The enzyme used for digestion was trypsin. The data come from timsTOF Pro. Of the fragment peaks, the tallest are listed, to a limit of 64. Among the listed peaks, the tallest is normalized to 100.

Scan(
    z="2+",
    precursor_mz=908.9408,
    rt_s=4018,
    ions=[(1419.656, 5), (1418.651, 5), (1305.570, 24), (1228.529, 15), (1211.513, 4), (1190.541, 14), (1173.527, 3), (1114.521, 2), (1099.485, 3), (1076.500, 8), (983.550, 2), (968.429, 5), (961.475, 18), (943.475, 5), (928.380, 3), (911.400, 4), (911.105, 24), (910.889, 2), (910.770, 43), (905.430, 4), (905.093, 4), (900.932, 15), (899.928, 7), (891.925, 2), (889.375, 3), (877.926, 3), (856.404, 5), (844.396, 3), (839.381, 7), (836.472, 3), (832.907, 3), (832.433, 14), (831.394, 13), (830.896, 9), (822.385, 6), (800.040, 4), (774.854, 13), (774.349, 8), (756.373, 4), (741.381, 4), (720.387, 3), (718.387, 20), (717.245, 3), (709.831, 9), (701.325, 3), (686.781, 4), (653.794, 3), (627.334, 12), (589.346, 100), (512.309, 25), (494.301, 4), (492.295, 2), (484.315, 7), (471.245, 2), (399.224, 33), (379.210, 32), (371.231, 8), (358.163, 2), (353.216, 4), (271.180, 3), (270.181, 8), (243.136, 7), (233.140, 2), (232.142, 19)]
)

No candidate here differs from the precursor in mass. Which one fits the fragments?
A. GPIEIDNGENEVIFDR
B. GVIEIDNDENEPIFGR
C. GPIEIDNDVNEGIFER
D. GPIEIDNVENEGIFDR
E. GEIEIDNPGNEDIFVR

B, namely GVIEIDNDENEPIFGR.

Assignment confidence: 99%
Explained peaks:
232.142 → y2
243.136 → int. IE
270.181 → b3
358.163 → int. EID
371.231 → a4
379.210 → y3
399.224 → b4
471.245 → int. IEID
484.315 → a5
492.295 → y4
494.301 → b5-H2O
512.309 → b5
589.346 → y5
627.334 → b6
701.325 → y12-NH3^2+
709.831 → y12^2+
718.387 → y6
741.381 → b7
774.349 → y13^2+
774.854 → y13^2+ isotope
822.385 → y14-NH3^2+
830.896 → y14^2+
831.394 → y14^2+ isotope
832.433 → y7
839.381 → b8-NH3
856.404 → b8
899.928 → precursor-H2O^2+
943.475 → y8-H2O
961.475 → y8
968.429 → b9-NH3
1076.500 → y9
1099.485 → b10
1173.527 → y10-NH3
1190.541 → y10
1211.513 → b11-NH3
1228.529 → b11
1305.570 → y11
1418.651 → y12
1419.656 → y12 isotope